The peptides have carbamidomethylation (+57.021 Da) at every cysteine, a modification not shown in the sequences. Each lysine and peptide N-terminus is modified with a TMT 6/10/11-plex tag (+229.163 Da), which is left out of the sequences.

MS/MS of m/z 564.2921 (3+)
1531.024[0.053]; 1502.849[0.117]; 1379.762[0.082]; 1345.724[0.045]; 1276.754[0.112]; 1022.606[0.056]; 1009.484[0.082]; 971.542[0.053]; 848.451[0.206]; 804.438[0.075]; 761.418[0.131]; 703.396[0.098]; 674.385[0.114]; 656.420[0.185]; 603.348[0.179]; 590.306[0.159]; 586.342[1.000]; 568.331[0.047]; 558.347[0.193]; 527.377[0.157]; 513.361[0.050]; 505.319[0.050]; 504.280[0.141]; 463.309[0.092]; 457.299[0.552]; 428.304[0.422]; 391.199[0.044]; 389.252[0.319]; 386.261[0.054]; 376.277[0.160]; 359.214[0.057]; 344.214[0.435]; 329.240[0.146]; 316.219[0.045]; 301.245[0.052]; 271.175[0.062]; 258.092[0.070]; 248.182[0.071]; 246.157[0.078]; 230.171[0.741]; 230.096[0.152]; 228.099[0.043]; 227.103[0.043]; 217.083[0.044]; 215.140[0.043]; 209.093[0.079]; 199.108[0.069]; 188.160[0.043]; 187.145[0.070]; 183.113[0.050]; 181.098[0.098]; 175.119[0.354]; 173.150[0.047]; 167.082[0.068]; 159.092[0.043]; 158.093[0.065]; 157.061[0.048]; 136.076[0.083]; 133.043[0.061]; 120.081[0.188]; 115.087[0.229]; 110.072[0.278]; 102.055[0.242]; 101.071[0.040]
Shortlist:
- NLEPCSSAVDTLR | 99%
Share of listed intensity explained: 59% | Bond coverage: 10 of 12 | Source protein: Maestro heat-like repeat-containing protein family member 1 (MROH1, Q8NDA8) | Location: 1259-1271 | Species: Homo sapiens | Observed mass: 1689.854 Da | Stretches of unproven order: P4-C5, T11-L12
Assignments:
175.119  y(1)
389.252  y(3)
504.280  y(4)
603.348  y(5)
674.385  y(6)
761.418  y(7)
848.451  y(8)
344.214  b(1)
457.299  b(2)
586.342  b(3)
158.093  y(1)-NH3
271.175  y(2)-NH3
568.331  b(3)-H2O
316.219  a(1)
558.347  a(3)
187.145  internal TL-CO
199.108  internal EP-CO
209.093  internal EP-H2O
215.140  internal TL
217.083  internal DT
227.103  internal EP
230.096  internal PC-CO
258.092  internal PC
102.055  imm. E
133.043  imm. C(cam)
230.171  cleaved tag

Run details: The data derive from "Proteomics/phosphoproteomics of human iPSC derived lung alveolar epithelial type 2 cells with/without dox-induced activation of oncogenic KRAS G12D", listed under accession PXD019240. Species: Homo sapiens. Protease for the digest: trypsin. Measured on Q Exactive HF-X. These are deconvoluted peaks, so an ion of higher charge, the precursor included, can appear at its 1+ m/z.